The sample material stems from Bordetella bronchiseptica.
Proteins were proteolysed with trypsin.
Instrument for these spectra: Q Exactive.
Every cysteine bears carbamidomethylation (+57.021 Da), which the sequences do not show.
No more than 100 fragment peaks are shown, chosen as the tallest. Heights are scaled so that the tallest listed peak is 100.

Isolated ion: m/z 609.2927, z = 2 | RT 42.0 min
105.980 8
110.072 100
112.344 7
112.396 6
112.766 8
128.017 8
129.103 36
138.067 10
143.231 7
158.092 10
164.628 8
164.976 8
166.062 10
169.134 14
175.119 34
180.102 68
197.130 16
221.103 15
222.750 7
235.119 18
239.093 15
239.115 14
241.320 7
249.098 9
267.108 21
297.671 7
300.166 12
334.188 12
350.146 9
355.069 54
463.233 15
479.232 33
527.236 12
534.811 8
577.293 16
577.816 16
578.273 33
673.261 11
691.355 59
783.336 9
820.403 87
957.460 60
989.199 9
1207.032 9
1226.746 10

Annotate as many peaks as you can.
175.119 = y1, 578.273 = y5, 691.355 = y6, 820.403 = y7, 957.460 = y8, 479.232 = y8^2, 527.236 = b4, 158.092 = y1-NH3, 300.166 = y3-NH3, 197.130 = b2-CH4SO, 334.188 = b3-CH4SO, 463.233 = b4-CH4SO, 577.293 = parent-CH4SO^2, 239.115 = internal HE-CO, 249.098 = internal HE-H2O, 267.108 = internal HE, 110.072 = H immonium

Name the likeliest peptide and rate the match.
  LM(+15.99)HELCTAAR (confident, 99%)

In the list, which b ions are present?
b4.